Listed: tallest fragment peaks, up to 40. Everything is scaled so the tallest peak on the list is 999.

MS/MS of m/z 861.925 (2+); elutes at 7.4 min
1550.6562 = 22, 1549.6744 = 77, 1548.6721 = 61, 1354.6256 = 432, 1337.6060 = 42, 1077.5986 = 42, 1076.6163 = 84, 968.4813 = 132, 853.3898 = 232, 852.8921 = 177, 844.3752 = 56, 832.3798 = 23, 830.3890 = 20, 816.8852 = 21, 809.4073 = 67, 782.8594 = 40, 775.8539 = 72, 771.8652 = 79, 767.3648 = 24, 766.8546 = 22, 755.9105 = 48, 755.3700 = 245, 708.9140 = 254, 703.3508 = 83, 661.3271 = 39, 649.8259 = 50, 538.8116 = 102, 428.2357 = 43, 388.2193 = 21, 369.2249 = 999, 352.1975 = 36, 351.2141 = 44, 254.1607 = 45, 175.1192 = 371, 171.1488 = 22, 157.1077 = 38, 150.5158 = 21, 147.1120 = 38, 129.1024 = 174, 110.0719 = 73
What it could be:
1. RPKEEDPATGTGDPPR | probable
PTMs: none
Theoretical neutral mass: 1721.8333 Da
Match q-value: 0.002
Source protein: Ubiquitin carboxyl-terminal hydrolase 5 (USP5, P45974)
Location: 78-93
Taxon: Homo sapiens
Precursor neutral mass: 1721.835 Da
Stretches of unproven order: R1-P2, K3-D6, P7-D13
Marked peaks:
- y3, 369.22
- b13, 1354.63
- y1, 175.12
- b6, 755.37
- y10, 968.48
- b2, 254.16
- y3-H2O, 351.21
- b13-NH3, 1337.61
- y1-H2O, 157.11
- y3-NH3, 352.20

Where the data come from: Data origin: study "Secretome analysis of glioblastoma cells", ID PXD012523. The sample originates from Homo sapiens. Conditions of this sample: strain: LN308 glioblastoma cell line; material: conditioned medium (secretome); medium: serum-free DMEM; extract: ethanol-precipitated proteins, tryptic digest. Enzyme: trypsin. Fragmentation by HCD; spectra measured on Q Exactive.